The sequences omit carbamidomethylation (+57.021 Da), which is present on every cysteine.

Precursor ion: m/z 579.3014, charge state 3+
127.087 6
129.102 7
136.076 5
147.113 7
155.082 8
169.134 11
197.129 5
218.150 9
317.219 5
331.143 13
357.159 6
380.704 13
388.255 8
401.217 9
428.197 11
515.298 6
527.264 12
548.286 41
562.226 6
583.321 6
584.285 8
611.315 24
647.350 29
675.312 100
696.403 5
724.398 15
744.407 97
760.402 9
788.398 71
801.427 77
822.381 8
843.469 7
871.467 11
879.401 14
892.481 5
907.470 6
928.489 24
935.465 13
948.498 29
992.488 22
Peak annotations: [(147.113, "y1 +K"), (218.150, "y2 +A"), (317.219, "y3 +V"), (388.255, "y4 +A"), (548.286, "y5 +C"), (647.350, "y6 +V"), (744.407, "y7 +P"), (801.427, "y8 +G"), (401.217, "y8 2+"), (948.498, "y9 +F"), (675.312, "b5"), (788.398, "b6 +I"), (935.465, "b7 +F"), (992.488, "b8 +G"), (129.102, "y1-H2O"), (197.129, "b2-CH4SO"), (611.315, "b5-CH4SO"), (724.398, "b6-CH4SO"), (871.467, "b7-CH4SO"), (928.489, "b8-CH4SO"), (760.402, "a6"), (907.470, "a7"), (127.087, "internal GP-CO"), (155.082, "internal GP"), (331.143, "internal VCA"), (357.159, "internal PVC"), (428.197, "internal PVCA"), (527.264, "internal PVCAV"), (562.226, "internal M[Oxidation]REE")]
Assignment: IM[Oxidation]REEIFGPVCAVAK - firm
Modified residues: oxidation on M2 | Calculated monoisotopic mass: 1734.8797 Da | Precursor mass error: +1.5 ppm | Share of listed intensity explained: 89% | Protein: Aldehyde dehydrogenase (SMACR_08869, A0A8S8ZEQ2) | Protein's organism: Sordaria macrospora | Observed mass: 1734.882 Da

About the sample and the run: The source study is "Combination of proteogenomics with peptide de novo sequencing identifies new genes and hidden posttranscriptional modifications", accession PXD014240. The sample was taken from Sordaria macrospora. The sample: strain: R19027 (wild type); genotype: wild type; genome: PRJNA391581; material: mycelium; time: 7 days; medium: BMM liquid medium; method: trypsin digestion, pH 8. Cleavage enzyme: trypsin.